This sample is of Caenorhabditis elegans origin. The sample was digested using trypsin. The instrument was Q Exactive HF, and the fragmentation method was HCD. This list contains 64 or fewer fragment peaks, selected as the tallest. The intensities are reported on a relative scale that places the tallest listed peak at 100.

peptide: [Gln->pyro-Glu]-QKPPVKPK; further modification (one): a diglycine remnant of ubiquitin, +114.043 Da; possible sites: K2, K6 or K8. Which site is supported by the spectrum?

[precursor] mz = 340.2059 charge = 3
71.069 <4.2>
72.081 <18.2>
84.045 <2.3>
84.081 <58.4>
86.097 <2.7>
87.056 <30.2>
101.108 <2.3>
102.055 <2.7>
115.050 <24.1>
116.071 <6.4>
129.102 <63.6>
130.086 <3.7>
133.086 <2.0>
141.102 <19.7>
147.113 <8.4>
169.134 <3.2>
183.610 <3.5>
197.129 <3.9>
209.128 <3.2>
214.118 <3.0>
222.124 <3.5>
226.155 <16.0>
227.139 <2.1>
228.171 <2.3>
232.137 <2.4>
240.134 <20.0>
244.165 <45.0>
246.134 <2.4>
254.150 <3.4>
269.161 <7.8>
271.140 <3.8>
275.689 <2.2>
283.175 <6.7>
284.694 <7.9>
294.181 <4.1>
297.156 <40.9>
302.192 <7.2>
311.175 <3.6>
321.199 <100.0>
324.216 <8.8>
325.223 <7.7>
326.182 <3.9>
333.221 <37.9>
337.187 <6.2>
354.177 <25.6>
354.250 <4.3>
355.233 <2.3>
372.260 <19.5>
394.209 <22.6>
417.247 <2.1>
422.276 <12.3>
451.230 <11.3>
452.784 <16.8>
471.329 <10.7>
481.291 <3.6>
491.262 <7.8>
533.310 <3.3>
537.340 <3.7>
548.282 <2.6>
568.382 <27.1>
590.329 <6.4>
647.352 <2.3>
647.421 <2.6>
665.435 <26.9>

The site of modification is K2; the peptide is [Gln->pyro-Glu]-QK[GG]PPVKPK. The ion evidence from y6++ at 333.221, y5 at 568.382 and y6 at 665.435 matches a modified K2 and not a modification on K6. A modification at K2 accounts for y2 at 244.165, y6++ at 333.221 and y5 at 568.382, whereas one at K8 does not.

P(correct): 99%
Annotation: immonium V 72.081; a1 84.045; immonium K-NH3 84.081; immonium K 101.108; y1-H2O 129.102; y1-NH3 130.086; y1 147.113; y2-H2O 226.155; y2-NH3 227.139; y2 244.165; y5++ 284.694; internal PPV 294.181; internal PVK 325.223; a2 326.182; y6++ 333.221; b2 354.177; y3-H2O 354.250; y3-NH3 355.233; y3 372.260; internal PPVK 422.276; b3 451.230; y4 471.329; b4 548.282; y5 568.382; b5 647.352; y6 665.435